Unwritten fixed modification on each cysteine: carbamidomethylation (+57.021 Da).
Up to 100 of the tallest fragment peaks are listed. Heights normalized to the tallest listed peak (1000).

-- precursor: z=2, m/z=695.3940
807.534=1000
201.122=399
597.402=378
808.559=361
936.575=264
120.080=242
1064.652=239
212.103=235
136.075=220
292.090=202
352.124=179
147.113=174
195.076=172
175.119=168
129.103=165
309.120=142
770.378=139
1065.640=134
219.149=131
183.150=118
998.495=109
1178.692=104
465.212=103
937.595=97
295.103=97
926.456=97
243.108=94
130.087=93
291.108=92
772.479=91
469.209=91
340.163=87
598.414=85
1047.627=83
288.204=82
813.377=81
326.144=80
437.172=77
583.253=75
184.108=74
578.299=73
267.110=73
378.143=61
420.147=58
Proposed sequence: NPNQEPIPIVLR
Reliability: 0.99
Modified residues: none | Molecular formula: C62H104N18O18 | Mass error: -3.0 ppm | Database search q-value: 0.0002 | Species: Rattus norvegicus | Measured neutral mass: 1388.773 Da | Residues whose order the peaks leave open: N1-P2, P6-I7, P8-V10
Fragment assignments:
807.534,y7
597.402,y5
936.575,y8
1064.652,y9
212.103,b2
195.076,b2-NH3
175.119,y1
309.120,b3-NH3
1178.692,y10
243.108,int. NQ
340.163,int. PNQ
1047.627,y9-NH3
288.204,y2
326.144,b3
437.172,b4-NH3
583.253,b5
184.108,a2

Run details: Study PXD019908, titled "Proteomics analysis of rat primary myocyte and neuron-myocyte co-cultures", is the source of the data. The sample derives from Rattus norvegicus. The sample: material: neonatal cardiomyocyte and sympathetic neuron co-culture cells; treatment: co-culture with sympathetic stellate neurons. Proteolysis was carried out with trypsin. The instrument was Q Exactive.